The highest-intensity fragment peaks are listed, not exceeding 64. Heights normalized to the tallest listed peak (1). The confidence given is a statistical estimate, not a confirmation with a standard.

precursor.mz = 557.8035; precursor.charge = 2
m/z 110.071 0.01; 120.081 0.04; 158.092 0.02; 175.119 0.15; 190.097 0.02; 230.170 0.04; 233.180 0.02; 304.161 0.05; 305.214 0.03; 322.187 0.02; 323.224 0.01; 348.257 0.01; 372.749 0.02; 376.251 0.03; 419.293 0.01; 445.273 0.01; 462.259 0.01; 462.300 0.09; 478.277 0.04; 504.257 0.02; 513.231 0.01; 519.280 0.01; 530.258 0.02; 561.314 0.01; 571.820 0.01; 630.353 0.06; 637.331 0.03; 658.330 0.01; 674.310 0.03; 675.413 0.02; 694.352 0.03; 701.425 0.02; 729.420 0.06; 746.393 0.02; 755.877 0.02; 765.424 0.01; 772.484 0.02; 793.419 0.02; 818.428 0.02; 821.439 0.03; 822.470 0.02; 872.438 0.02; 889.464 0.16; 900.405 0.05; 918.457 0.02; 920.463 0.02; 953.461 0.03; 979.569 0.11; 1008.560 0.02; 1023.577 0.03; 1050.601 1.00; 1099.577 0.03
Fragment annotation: 120.081 immonium F, 158.092 y1-NH3, 175.119 y1, 305.214 whole tag, 322.187 y2, 348.257 a1, 376.251 b1, 462.300 a2, 478.277 y4, 561.314 y5-CH4SO, 630.353 b4-CH4SO, 637.331 b3, 694.352 b4, 729.420 b5-CH4SO, 765.424 a5, 793.419 b5
ID: (tmtpro)-ANM(ox)GVFR [almost certain]
Monoisotopic mass: 1113.5926 Da | Mass error: -0.1 ppm | Intensity explained: 25% | Backbone bonds with an ion: 5 of 6 | Precursor neutral mass: 1113.592 Da | Order taken from the database: N2-M3

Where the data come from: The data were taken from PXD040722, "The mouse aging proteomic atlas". The sample was prepared from Mus musculus. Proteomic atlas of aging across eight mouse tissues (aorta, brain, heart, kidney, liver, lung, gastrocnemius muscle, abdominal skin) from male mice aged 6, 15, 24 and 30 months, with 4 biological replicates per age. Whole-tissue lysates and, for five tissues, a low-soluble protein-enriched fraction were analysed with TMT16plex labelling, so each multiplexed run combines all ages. Experimental condition: strain: C57BL/6J; genotype: wild type; mixed in run: ages 6, 15, 24 and 30 months. The protease here was trypsin. Measured on Orbitrap Fusion Lumos.